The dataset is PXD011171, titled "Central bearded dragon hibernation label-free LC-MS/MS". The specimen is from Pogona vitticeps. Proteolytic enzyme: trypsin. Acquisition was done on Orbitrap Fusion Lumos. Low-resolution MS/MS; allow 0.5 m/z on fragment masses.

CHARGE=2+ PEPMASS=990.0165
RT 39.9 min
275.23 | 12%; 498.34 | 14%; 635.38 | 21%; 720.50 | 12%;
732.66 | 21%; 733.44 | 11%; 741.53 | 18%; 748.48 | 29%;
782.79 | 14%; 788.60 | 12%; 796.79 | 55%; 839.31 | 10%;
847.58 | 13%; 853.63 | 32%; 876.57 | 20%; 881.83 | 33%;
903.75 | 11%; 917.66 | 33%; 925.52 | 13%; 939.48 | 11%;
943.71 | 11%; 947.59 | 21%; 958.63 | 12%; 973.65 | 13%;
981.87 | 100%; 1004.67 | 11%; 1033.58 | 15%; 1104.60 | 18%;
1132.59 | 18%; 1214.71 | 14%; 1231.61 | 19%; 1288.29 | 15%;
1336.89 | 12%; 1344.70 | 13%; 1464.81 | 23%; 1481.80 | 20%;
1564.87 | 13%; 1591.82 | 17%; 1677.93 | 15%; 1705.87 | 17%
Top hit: REIVHLQAGQC[Carbamidomethyl]GNQIGAK
ID confidence: possible
Not ruled out: REIVHIQAGQC[Carbamidomethyl]GNQIGAK - possible
Explained peaks (first sequence):
mz,ion
981.87,prec-NH3^2
796.79,b14^2
881.83,b16^2
748.48,b6
1464.81,y14-NH3
947.59,b8
635.38,b5
1481.80,y14
876.57,b7
1231.61,y12
741.53,y14^2
1132.59,b10
1591.82,b14
498.34,b4
1344.70,y13
847.58,y8 or y16^2
720.50,a6
275.23,y3
1004.67,b9